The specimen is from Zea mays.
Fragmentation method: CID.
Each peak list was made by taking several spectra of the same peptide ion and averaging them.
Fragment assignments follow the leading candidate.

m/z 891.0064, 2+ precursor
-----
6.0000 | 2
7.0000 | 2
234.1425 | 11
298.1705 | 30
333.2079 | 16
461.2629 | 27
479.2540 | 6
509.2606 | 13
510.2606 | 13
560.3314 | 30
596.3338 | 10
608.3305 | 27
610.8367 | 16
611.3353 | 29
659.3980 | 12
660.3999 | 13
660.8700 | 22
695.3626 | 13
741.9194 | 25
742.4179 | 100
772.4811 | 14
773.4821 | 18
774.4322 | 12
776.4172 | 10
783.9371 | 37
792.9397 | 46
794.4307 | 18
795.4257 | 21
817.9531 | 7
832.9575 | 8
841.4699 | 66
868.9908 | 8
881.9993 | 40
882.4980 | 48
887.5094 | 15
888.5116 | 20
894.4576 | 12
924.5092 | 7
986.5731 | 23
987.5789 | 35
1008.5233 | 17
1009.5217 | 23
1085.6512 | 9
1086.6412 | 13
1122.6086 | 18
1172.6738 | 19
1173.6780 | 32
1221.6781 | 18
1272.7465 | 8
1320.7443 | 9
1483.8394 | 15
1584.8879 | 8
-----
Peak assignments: 742.4179 [y14++], 841.4699 [y16++], 882.4980 [precursor-NH3++], 792.9397 [y15++], 881.9993 [precursor-H2O++], 783.9371 [y15-H2O++], 560.3314 [y5], 298.1705 [b3], 461.2629 [y4], 986.5731 [y9], 1009.5217 [b10], 795.4257 [b8], 1172.6738 [y11], 1122.6086 [b11], 1221.6781 [b12], 333.2079 [y3], 887.5094 [y8], 1483.8394 [y14], 772.4811 [y7], 510.2606 [b5], 659.3980 [y6], 894.4576 [b9], 234.1425 [y2], 1085.6512 [y10], 1320.7443 [b13], 1584.8879 [y15], 832.9575 [y16-NH3++]
ID: VPTPN[Deamidated]VSVVDLVVQVSK
How sure: 95%
Other candidates: none in contention
Formula: C80H137N19O26
Share of listed intensity explained: 64%
Backbone bonds with an ion: 14 of 16
Source protein: Glyceraldehyde-3-phosphate dehydrogenase A, chloroplastic (GAPA, P09315)
Position in protein: 302-318
Species: Zea mays